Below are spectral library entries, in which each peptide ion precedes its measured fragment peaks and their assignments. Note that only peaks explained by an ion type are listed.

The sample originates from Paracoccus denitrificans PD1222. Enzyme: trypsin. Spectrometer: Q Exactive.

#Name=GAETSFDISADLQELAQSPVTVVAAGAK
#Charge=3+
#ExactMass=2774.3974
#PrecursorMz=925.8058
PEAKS
1) peak 197.129 I=46 (internal PV)
2) peak 198.088 I=40 (internal QS-H2O)
3) peak 200.102 I=48 (internal AQ)
4) peak 201.124 I=60 (y2-NH3)
5) peak 216.098 I=63 (internal QS)
6) peak 229.119 I=45 (internal DI)
7) peak 242.150 I=37 (internal LQ)
8) peak 243.134 I=58 (internal EL)
9) peak 258.108 I=256 (b3)
10) peak 275.173 I=53 (y3)
11) peak 341.146 I=54 (b4-H2O)
12) peak 346.209 I=150 (y4)
13) peak 359.157 I=105 (b4)
14) peak 371.191 I=56 (internal LQE)
15) peak 417.247 I=259 (y5)
16) peak 428.175 I=56 (b5-H2O)
17) peak 446.192 I=62 (b5)
18) peak 451.183 I=60 (internal TSFD)
19) peak 456.781 I=167 (y10++)
20) peak 486.219 I=53 (internal DLQE)
21) peak 516.315 I=186 (y6)
22) peak 555.325 I=115 (y12-H2O++)
23) peak 575.245 I=50 (b6-H2O)
24) peak 615.382 I=101 (y7)
25) peak 690.275 I=52 (b7-H2O)
26) peak 708.286 I=121 (b7)
27) peak 716.432 I=216 (y8)
28) peak 803.365 I=178 (b8-H2O)
29) peak 815.497 I=53 (y9)
30) peak 821.367 I=215 (b8)
31) peak 912.553 I=999 (y10)
32) peak 999.586 I=715 (y11)
33) peak 1094.463 I=53 (b11)
34) peak 1110.625 I=219 (y12-NH3)
35) peak 1127.648 I=488 (y12)
36) peak 1181.664 I=54 (y13-NH3)
37) peak 1198.679 I=411 (y13)
38) peak 1311.754 I=131 (y14)
39) peak 1464.668 I=107 (b14)
Probability correct: 0.99